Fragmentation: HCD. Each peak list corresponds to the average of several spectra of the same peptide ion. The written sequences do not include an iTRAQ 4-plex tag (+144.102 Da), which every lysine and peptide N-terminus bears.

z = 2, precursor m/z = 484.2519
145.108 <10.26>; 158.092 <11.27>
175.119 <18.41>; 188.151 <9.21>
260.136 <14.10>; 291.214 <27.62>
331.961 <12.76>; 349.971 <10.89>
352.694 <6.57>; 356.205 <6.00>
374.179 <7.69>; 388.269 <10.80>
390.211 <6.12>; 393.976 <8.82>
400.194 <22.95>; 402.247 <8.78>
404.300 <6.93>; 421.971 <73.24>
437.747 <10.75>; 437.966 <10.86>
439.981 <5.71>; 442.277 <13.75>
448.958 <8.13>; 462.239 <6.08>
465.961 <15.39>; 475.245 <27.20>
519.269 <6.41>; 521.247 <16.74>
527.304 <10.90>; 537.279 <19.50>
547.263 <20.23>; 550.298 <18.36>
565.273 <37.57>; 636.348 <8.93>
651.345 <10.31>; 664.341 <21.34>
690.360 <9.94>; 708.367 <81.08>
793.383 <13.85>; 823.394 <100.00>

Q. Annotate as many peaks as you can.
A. {"145.108": "whole tag", "158.092": "y_1-17", "175.119": "y_1", "260.136": "b_1", "390.211": "a_3", "400.194": "b_3-18", "475.245": "precursor-18^2+", "537.279": "a_4", "547.263": "b_4-18", "550.298": "y_4", "565.273": "b_4", "636.348": "a_5", "651.345": "y_5", "664.341": "b_5", "690.360": "y_6-18", "708.367": "y_6", "793.383": "b_6"}

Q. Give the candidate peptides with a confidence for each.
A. {"DGTFVER": "almost certain"}

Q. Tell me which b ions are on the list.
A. b1, b4, b5 and b6.

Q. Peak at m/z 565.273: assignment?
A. You are looking at b_4 at m/z 565.273, which corresponds to the first 4 residues (DGTF), charge 1+.

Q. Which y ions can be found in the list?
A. y1, y4, y5 and y6.